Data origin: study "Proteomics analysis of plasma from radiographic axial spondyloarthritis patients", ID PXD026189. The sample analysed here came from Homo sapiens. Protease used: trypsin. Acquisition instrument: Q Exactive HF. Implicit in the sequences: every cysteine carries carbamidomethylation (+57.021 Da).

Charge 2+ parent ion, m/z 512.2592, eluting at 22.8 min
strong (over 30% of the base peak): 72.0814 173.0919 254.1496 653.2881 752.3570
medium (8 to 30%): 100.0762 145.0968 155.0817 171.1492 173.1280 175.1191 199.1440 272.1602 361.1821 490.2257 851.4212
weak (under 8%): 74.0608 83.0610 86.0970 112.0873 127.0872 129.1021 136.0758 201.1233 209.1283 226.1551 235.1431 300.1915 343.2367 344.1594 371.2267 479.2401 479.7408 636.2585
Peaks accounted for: 175.1191 is y1 +R, 361.1821 is y3 +GE, 490.2257 is y4 +Q[+0.9840], 653.2881 is y5 +Y, 752.3570 is y6 +V, 851.4212 is y7 +V, 173.0919 is b2 +AT, 272.1602 is b3 +V, 371.2267 is b4 +V, 344.1594 is y3-NH3, 636.2585 is y5-NH3, 155.0817 is b2-H2O, 254.1496 is b3-H2O, 145.0968 is a2, 171.1492 is internal VV-CO, 173.1280 is internal TV-CO, 199.1440 is internal VV, 201.1233 is internal TV, 300.1915 is internal TVV, 72.0814 is immonium V, 74.0608 is immonium T, 112.0873 is immonium R-NH3, 136.0758 is immonium Y
Top candidate: ATVVYQ[+0.9840]GER (prob. 99%)
PTMs: deamidation on Q6
Mass error: +0.6 ppm
Explained intensity: 92%
Backbone bonds with an ion: 6 of 8
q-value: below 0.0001
Protein: Beta-2-glycoprotein 1 (APOH, P02749)
Location: 271-279
Organism: Homo sapiens
Measured neutral mass: 1022.504 Da